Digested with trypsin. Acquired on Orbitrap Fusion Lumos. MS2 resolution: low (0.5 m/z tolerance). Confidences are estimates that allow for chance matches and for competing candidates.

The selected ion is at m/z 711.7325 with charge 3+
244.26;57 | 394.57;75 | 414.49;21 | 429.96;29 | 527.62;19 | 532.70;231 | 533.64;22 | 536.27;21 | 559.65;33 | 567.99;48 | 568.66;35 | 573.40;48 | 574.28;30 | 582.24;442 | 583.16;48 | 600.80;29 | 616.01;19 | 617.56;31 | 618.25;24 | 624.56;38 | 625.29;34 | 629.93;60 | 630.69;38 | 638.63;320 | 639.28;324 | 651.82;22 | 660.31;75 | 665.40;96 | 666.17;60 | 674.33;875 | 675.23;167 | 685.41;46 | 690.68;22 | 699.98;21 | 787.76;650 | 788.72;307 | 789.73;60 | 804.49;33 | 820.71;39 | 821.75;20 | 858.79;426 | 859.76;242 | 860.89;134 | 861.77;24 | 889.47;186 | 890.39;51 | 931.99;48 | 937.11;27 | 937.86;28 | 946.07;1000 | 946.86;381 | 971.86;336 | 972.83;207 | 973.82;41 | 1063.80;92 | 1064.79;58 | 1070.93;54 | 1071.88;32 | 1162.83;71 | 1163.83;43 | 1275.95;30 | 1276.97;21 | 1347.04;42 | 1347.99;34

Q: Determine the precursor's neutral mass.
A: 2132.176 Da [(m/z − 1.00728) × 3].

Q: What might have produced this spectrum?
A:
#1 RGAAGLFFNEVLAPYLGIPK [0.99]

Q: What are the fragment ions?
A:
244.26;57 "y2" | 394.57;75 "y7++" | 414.49;21 "y4" | 429.96;29 "y8++" | 527.62;19 "y5" | 532.70;231 "b10++" | 533.64;22 "?" | 536.27;21 "y10++" | 559.65;33 "?" | 567.99;48 "?" | 568.66;35 "?" | 573.40;48 "?" | 574.28;30 "?" | 582.24;442 "b11++" | 583.16;48 "?" | 600.80;29 "y11++" | 616.01;19 "?" | 617.56;31 "?" | 618.25;24 "?" | 624.56;38 "?" | 625.29;34 "?" | 629.93;60 "?" | 630.69;38 "?" | 638.63;320 "b12++" | 639.28;324 "?" | 651.82;22 "?" | 660.31;75 "?" | 665.40;96 "?" | 666.17;60 "?" | 674.33;875 "b13++" | 675.23;167 "?" | 685.41;46 "?" | 690.68;22 "y6" | 699.98;21 "?" | 787.76;650 "y7" | 788.72;307 "y7 isotope" | 789.73;60 "?" | 804.49;33 "?" | 820.71;39 "b8" | 821.75;20 "b8 isotope" | 858.79;426 "y8" | 859.76;242 "y8 isotope" | 860.89;134 "?" | 861.77;24 "?" | 889.47;186 "b17++" | 890.39;51 "?" | 931.99;48 "?" | 937.11;27 "?" | 937.86;28 "?" | 946.07;1000 "?" | 946.86;381 "?" | 971.86;336 "y9" | 972.83;207 "y9 isotope" | 973.82;41 "?" | 1063.80;92 "b10" | 1064.79;58 "b10 isotope" | 1070.93;54 "y10" | 1071.88;32 "y10 isotope" | 1162.83;71 "b11" | 1163.83;43 "b11 isotope" | 1275.95;30 "b12" | 1276.97;21 "b12 isotope" | 1347.04;42 "b13" | 1347.99;34 "b13 isotope"